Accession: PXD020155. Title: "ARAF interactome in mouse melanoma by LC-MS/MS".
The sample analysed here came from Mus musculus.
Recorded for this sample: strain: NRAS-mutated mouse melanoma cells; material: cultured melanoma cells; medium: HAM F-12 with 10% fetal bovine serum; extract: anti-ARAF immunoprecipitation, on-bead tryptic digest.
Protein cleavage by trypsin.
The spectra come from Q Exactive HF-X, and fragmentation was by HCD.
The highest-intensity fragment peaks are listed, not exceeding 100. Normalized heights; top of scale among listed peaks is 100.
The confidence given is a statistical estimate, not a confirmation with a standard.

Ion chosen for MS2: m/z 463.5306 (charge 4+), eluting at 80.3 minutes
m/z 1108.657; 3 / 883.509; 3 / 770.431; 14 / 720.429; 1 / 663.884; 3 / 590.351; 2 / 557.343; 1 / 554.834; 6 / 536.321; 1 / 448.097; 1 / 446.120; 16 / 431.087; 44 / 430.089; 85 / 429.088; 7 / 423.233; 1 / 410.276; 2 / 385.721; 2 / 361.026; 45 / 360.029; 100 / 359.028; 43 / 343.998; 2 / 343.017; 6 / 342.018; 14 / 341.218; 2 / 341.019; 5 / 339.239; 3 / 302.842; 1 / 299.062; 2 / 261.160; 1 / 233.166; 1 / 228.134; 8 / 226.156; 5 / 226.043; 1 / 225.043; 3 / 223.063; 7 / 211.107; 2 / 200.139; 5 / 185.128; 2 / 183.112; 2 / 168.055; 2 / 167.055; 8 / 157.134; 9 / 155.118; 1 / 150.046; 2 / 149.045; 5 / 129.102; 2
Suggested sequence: ALLNIFAPKLPHLFTR
How sure: 90%
Modifications: none | Elemental formula: C90H143N23O19 | Calculated mass: 1850.0931 Da | Precursor mass error: +0.1 ppm | Intensity explained: 10% | Backbone bonds with an ion: 9 of 15 | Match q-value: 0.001 | Species: Mus musculus | Neutral mass: 1850.093 Da | Termini: one end was not made by the enzyme
Labelled peaks: 157.134 a2, 185.128 b2, 385.721 y6++, 423.233 y3, 536.321 y4, 554.834 y9++, 590.351 y10++, 663.884 y11++, 720.429 y12++, 770.431 y6, 883.509 y7, 1108.657 y9